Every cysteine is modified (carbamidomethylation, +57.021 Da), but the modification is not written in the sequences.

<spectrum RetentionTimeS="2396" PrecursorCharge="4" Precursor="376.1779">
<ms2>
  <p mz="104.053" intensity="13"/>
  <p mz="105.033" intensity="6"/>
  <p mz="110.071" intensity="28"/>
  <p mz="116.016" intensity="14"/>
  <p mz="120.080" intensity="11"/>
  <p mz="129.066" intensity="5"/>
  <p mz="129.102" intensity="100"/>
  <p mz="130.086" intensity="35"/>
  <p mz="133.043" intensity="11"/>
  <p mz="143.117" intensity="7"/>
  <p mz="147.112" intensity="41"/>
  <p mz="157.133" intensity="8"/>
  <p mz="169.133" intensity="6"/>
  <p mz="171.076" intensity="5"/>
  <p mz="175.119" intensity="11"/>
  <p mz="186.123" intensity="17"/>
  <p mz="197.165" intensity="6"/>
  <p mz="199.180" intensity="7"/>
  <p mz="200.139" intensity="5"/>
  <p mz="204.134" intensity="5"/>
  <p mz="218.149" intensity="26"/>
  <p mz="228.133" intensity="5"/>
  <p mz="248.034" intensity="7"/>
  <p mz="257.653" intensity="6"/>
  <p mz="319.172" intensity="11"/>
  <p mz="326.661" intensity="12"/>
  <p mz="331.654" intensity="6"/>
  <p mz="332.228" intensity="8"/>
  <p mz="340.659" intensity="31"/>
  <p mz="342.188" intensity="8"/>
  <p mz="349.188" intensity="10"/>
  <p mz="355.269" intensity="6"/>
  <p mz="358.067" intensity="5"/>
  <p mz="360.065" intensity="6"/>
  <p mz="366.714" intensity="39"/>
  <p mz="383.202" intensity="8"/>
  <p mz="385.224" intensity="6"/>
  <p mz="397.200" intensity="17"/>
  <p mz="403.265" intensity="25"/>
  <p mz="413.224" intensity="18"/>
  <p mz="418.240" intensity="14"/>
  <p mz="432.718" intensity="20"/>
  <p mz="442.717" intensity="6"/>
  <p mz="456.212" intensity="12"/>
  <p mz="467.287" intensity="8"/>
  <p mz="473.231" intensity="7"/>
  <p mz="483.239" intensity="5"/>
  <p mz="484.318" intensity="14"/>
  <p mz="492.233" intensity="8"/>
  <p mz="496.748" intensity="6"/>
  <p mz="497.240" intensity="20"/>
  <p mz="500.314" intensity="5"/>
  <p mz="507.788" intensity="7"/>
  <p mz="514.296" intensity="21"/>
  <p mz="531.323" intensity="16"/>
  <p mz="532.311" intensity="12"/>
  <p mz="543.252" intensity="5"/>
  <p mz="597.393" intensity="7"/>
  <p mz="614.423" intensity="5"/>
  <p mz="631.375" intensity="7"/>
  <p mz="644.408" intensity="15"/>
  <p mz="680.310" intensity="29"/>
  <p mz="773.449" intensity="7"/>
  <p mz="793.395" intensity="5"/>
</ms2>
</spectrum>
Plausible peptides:
  EREQHIAECMAK [0.99]
PTMs: only the fixed ones
Calculated mass: 1500.6813 Da
Error: +0.8 ppm
Share of listed intensity explained: 47%
Cleavages seen: 8 of 11
Protein's organism: Homo sapiens
Neutral mass: 1500.682 Da
Identified fragments: 104.053 (Imm-M) | 110.071 (Imm-H) | 129.102 (y1-H2O) | 130.086 (y1-NH3) | 133.043 (Imm-C(cam)) | 147.112 (y1) | 200.139 (y2-H2O) | 218.149 (y2) | 331.654 (b5-H2O++) | 340.659 (b5++) | 349.188 (y3) | 397.200 (b6++) | 432.718 (b7++) | 497.240 (b8++) | 543.252 (b4) | 680.310 (b5) | 793.395 (b6)
Apparently also in the isolation window: KLIELQAGKK, charge 3, m/z 376.58; its peaks: 332.228 (y3) | 355.269 (b3) | 403.265 (y4) | 531.323 (y5) | 597.393 (b5) | 644.408 (y6) | 773.449 (y7)

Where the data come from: Organisms in this study: Homo sapiens and Mus musculus. The protein sample was treated with trypsin for digestion. Measurements were performed with Q Exactive as the instrument.